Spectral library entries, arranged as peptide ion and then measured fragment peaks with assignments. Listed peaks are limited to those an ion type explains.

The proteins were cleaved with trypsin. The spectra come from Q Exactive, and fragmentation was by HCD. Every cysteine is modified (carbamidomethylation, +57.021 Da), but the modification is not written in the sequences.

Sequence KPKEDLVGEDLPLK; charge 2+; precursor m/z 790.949
129.102=41 = y_1-H2O+;
130.086=15 = y_1-NH3+;
147.113=31 = y_1+;
183.149=12 = LP-CO internal;
187.071=3 = GE internal;
209.128=4 = b_2-NH3+;
211.144=13 = LP internal;
226.155=44 = b_2+;
260.197=4 = y_2+;
336.239=6 = b_3-H2O+;
339.239=5 = y_3-H2O+;
354.248=10 = b_3+;
357.249=100 = y_3+;
470.333=59 = y_4+;
585.362=6 = y_5+;
598.322=11 = b_5+;
678.376=4 = y_12++;
711.410=4 = b_6+;
726.903=17 = y_13++;
771.424=18 = y_7+;
781.954=17 = precursor-H2O++;
782.439=28 = precursor-NH3++;
810.466=5 = b_7+;
870.489=9 = y_8+;
983.585=4 = y_9+;
996.540=4 = b_9+;
1098.611=10 = y_10+;
1111.559=25 = b_10+;
1224.638=34 = b_11+;
1227.640=16 = y_11+;
1355.740=15 = y_12+;
1452.785=4 = y_13+
Posterior probability: 99%

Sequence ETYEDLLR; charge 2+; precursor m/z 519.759
74.061=6 = imm T;
84.045=14 = imm E-H2O;
86.097=45 = imm L/I;
102.055=11 = a_1+;
136.076=100 = imm Y;
158.093=3 = y_1-NH3+;
175.119=31 = y_1+;
203.103=7 = a_2+;
213.087=10 = b_2-H2O+;
231.097=5 = b_2+;
237.121=6 = TY-CO internal;
265.117=8 = TY internal;
271.177=4 = y_2-NH3+;
288.203=10 = y_2+;
293.112=6 = YE internal;
401.287=17 = y_3+;
408.141=5 = YED internal;
516.314=30 = y_4+;
627.347=10 = y_5-H2O+;
645.357=24 = y_5+;
808.418=12 = y_6+
Posterior probability: 99%